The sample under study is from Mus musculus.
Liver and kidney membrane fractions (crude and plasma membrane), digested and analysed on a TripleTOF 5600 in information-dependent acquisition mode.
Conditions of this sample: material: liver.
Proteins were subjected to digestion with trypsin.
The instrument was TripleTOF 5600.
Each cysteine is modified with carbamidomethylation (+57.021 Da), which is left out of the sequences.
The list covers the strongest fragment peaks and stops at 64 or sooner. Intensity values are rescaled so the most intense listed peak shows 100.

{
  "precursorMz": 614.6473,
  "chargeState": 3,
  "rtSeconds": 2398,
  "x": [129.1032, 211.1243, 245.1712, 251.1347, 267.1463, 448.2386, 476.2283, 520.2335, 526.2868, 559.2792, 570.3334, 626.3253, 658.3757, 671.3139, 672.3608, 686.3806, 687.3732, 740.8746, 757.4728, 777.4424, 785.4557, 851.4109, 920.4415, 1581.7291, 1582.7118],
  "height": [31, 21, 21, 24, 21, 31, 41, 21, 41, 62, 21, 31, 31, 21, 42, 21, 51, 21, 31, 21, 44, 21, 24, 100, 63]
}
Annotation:
y1-H2O+ 129.1032
y9-H2O++ 520.2335
b9++ 526.2868
b5+ 559.2792
b11++ 626.3253
b6+ 672.3608
b7+ 785.4557
b14+ 1582.7118
Call: SLRSDILHEAESEDLK
Certainty: 0.90
Modifications: none | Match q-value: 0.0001 | Stretches of unproven order: S1-D5, H8-E9, A10-E11, S12-D14, L15-K16